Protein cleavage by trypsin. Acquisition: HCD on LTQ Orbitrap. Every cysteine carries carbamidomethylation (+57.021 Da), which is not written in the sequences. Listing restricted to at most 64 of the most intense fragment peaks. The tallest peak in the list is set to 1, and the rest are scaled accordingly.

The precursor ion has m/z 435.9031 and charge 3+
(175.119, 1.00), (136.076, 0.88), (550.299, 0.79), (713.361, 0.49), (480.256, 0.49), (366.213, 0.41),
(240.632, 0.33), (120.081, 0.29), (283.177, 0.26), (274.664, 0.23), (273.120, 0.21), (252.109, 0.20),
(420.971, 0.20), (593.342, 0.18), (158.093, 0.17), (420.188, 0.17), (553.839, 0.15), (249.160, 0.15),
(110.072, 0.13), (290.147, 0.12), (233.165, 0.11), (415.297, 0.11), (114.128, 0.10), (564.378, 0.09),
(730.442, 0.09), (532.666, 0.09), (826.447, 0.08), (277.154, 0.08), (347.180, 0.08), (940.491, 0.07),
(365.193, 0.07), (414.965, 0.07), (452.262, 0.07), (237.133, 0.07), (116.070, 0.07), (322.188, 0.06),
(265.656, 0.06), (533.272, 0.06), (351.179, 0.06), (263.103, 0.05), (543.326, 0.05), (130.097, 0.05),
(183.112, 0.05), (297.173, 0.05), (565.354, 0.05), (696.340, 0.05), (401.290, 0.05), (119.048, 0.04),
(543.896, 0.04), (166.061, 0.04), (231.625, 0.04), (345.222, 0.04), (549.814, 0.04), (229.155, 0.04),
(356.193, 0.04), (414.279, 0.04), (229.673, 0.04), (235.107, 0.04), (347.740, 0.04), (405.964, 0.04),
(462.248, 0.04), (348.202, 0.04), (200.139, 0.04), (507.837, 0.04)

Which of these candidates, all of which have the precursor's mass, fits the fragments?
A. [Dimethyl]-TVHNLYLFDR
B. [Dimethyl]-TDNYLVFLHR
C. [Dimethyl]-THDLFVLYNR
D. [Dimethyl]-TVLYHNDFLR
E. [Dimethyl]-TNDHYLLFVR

The answer is A, [Dimethyl]-TVHNLYLFDR. Matching the b and y ions to the spectrum gives 12 for A, 1 for B, 1 for C, 3 for D and 1 for E.

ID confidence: very likely
Fragment matches: immonium H 110.072, immonium F 120.081, immonium Y 136.076, y1-NH3 158.093, y1 175.119, b2 229.155, b4-H2O++ 231.625, int(FD-CO) 235.107, int(VH) 237.133, b4++ 240.632, int(LY-CO) 249.160, int(HN) 252.109, int(FD) 263.103, y2-NH3 273.120, int(LY) 277.154, y2 290.147, b5++ 297.173, b3-H2O 348.202, int(VHN) 351.179, int(HNL) 365.193, b3 366.213, y3-NH3 420.188, a4 452.262, b4-H2O 462.248, b4 480.256, y4-NH3 533.272, y4 550.299, b5 593.342, y5-NH3 696.340, y5 713.361, y6 826.447, y7 940.491